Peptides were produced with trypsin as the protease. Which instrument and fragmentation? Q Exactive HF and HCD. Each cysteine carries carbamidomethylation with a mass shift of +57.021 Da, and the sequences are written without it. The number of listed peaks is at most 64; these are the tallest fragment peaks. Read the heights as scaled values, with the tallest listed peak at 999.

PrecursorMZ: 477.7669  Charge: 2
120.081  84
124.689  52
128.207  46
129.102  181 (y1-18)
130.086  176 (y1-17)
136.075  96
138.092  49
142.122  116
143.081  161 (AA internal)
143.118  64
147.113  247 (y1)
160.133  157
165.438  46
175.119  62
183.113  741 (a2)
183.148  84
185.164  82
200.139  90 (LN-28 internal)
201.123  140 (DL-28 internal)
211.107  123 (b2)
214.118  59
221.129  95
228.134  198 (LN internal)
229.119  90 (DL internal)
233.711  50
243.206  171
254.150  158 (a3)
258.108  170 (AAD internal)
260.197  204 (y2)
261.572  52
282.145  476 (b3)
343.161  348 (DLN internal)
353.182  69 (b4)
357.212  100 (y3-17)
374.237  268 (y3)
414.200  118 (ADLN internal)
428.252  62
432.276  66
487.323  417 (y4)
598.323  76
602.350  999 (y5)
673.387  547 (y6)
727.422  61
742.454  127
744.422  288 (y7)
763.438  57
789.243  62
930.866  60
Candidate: [Gln->pyro-Glu]-QVAADLNIK
Estimated confidence: 99%
Elemental formula: C42H71N11O14
Cleavages seen: 7 of 8
Measured neutral mass: 953.519 Da
Residues the ladder does not order: Q1-V2